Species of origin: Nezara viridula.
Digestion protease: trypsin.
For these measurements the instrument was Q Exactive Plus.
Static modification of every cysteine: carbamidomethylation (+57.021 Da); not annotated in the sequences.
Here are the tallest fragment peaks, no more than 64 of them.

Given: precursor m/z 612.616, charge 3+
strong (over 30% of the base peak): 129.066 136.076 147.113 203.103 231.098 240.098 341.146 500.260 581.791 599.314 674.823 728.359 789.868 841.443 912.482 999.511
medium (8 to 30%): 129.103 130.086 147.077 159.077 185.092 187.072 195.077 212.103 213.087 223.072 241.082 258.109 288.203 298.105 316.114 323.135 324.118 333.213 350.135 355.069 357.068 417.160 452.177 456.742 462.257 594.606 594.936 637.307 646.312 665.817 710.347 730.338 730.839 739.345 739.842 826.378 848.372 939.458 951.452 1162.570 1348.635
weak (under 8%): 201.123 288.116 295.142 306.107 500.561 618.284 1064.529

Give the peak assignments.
{"y(12)(2+)": 674.823, "b(2)-18": 240.098, "y(9)": 999.511, "y(10)(2+)": 581.791, "y(6)": 728.359, "Y immonium": 136.076, "y(7)": 841.443, "y(5)": 599.314, "y(14)(2+)": 789.868, "y(9)(2+)": 500.260, "int. TE": 231.098, "y(8)": 912.482, "b(3)-18": 341.146, "int. TE-28": 203.103, "y(1)": 147.113, "y(10)": 1162.570, "y(1)-18": 129.103, "y(13)-18(2+) isotope": 730.839, "y(13)(2+) isotope": 739.842, "b(2)": 258.109, "y(13)(2+)": 739.345, "y(13)-18(2+)": 730.338, "int. EG": 187.072, "y(3)": 333.213, "int. TE-18": 213.087, "y(4)": 462.257, "y(8)(2+)": 456.742, "y(1)-17": 130.086, "y(12)": 1348.635, "b(2)-17": 241.082, "y(12)-18(2+)": 665.817, "y(11)-18(2+)": 637.307, "int. EGE": 316.114, "y(11)(2+)": 646.312, "int. GEY": 350.135, "y(6)-18": 710.347, "int. TEGE": 417.160, "int. SA": 159.077, "int. EGE-18": 298.105}

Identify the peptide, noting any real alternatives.
EQTEGEYSALEHESVK
Reliability: very high, 99%

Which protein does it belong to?
Isocitrate dehydrogenase [NAD] subunit, mitochondrial (NEZAVI_LOCUS12767, A0A9P0MVT2), residues 167 to 182.

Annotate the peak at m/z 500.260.
m/z 500.260, ion y(9)(2+), the last 9 residues (SALEHESVK), charge 2+.